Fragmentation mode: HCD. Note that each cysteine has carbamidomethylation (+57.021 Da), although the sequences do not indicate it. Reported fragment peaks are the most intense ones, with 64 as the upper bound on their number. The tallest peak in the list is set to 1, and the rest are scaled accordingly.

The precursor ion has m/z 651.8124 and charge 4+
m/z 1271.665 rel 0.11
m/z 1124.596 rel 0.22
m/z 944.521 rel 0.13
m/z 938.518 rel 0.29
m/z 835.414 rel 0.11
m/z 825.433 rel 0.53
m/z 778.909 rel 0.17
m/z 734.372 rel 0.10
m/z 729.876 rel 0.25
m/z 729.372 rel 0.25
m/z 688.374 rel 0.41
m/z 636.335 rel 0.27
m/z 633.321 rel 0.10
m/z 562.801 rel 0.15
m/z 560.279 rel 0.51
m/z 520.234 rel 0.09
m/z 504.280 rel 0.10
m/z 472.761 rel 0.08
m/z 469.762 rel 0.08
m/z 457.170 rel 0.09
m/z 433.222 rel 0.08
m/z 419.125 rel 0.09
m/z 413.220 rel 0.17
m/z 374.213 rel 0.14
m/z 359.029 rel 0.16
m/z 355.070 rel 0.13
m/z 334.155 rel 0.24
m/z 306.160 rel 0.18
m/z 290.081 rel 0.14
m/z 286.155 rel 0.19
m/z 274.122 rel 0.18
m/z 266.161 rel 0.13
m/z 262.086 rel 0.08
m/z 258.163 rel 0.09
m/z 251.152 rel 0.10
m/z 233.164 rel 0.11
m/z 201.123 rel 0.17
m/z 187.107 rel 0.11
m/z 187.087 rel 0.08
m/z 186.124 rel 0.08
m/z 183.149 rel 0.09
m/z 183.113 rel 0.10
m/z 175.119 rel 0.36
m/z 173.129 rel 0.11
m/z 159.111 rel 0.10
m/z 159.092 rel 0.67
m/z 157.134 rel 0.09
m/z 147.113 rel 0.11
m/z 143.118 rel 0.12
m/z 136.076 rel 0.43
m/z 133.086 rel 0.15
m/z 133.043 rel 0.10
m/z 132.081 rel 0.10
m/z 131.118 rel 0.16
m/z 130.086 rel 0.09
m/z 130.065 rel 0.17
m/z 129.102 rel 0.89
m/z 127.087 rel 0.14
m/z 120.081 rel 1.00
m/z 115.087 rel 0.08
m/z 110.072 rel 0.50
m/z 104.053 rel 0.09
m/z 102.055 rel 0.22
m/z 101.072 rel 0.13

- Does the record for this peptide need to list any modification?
  No, there is none to report.

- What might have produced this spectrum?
  ICEEDNTSVVWFWLHKGEAQR
Chance of being right: 0.99

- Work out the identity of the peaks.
  175.119  y1
374.213  y3
560.279  y5
688.374  y6
825.433  y7
413.220  y7^2+
938.518  y8
469.762  y8^2+
1124.596  y9
562.801  y9^2+
1271.665  y10
636.335  y10^2+
729.372  y11^2+
778.909  y12^2+
274.122  b2
286.155  y2-NH3
159.111  internal-SV-CO
186.124  internal-KG
187.107  internal-SV
251.152  internal-LH
262.086  internal-CE-CO
266.161  internal-HK
290.081  internal-CE
306.160  internal-WF-CO
334.155  internal-WF
419.125  internal-CEE
433.222  internal-VWF
520.234  internal-WFW
633.321  internal-WFWL
101.072  immonium Q
102.055  immonium E
110.072  immonium H
120.081  immonium F
133.043  immonium C(cam)
159.092  immonium W
729.876  y11^2+ M+1